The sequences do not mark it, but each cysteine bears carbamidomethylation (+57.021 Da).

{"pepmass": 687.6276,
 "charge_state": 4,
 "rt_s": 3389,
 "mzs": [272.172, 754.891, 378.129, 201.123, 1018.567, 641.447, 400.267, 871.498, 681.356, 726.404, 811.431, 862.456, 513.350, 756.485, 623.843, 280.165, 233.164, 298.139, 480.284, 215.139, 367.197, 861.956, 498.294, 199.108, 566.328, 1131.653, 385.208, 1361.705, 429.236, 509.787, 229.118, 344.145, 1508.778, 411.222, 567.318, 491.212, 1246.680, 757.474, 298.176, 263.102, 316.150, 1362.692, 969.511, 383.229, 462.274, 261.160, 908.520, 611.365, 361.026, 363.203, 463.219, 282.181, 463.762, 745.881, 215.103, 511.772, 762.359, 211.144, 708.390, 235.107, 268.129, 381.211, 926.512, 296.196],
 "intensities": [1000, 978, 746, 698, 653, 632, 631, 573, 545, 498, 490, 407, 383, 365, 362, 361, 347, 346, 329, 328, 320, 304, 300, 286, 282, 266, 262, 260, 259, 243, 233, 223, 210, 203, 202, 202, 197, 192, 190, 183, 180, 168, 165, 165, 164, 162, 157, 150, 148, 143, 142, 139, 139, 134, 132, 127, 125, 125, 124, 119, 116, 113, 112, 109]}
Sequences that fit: {"LSPTVSLLDVTLFDDLFDDKIKPR": "almost certain"}
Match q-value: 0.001
Protein match: Nitrous-oxide reductase (nosZ, A0A9W6GZE9)
Location: 348-371
Observed mass: 2746.481 Da
Assignments: int(PT) 199.108 | b2 201.123 | int(DV) 215.103 | int(TL) 215.139 | int(LD) 229.118 | int(LF-CO) 233.164 | int(FD-CO) 235.107 | int(LF) 261.160 | int(FD) 263.102 | y2 272.172 | b3-H2O 280.165 | int(DVT-H2O) 298.139 | b3 298.176 | int(DVT) 316.150 | int(DDL) 344.145 | int(FDD) 378.129 | b4-H2O 381.211 | int(SPTV) 385.208 | y3 400.267 | int(SLLD) 429.236 | b5-H2O 480.284 | int(LFDD) 491.212 | b5 498.294 | y8++ 509.787 | y4 513.350 | y9++ 566.328 | b6-H2O 567.318 | y10++ 623.843 | y5 641.447 | y11++ 681.356 | y12-H2O++ 745.881 | y12++ 754.891 | y13++ 811.431 | y14++ 861.956 | y14++ iso1 862.456 | y7 871.498 | b9 926.512 | y8 1018.567 | y9 1131.653 | y10 1246.680 | y11 1361.705 | y12 1508.778

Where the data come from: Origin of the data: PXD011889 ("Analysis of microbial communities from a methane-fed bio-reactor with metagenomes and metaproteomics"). Sample details: organism: bioreactor microbial community (Methylocystis, Pseudoxanthomonas, Meiothermus); treatment: methane with selenate as electron acceptor. Digested with trypsin. MS/MS on Q Exactive Plus, fragmentation by HCD.